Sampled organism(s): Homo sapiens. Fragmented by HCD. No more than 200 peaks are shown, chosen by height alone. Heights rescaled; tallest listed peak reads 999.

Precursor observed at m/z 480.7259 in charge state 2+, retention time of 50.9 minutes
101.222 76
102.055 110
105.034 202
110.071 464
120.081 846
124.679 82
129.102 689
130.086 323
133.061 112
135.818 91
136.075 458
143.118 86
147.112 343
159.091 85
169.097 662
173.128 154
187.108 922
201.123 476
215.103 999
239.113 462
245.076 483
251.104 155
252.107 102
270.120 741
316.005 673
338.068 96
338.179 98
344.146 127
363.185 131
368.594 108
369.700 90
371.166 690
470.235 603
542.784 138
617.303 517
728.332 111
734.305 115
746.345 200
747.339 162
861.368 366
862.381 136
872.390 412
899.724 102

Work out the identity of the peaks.
y1 +N: 133.061
y2 +H: 270.120
y3 +T: 371.166
y4 +V: 470.235
y5 +F: 617.303
y6 +E: 746.345
y7 +D: 861.368
b2 +VD: 215.103
b3 +E: 344.146
y2-H2O: 252.107
y6-H2O: 728.332
a2: 187.108
int. VT-CO: 173.128
int. VT: 201.123
int. TH: 239.113
int. DE: 245.076
int. VTH: 338.179
imm E: 102.055
imm H: 110.071
imm F: 120.081

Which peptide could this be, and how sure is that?
  VDEFVTHN: 99%

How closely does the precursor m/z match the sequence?
From the calculated m/z, 480.7247, an error of +2.5 ppm follows.

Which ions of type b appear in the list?
b2 and b3.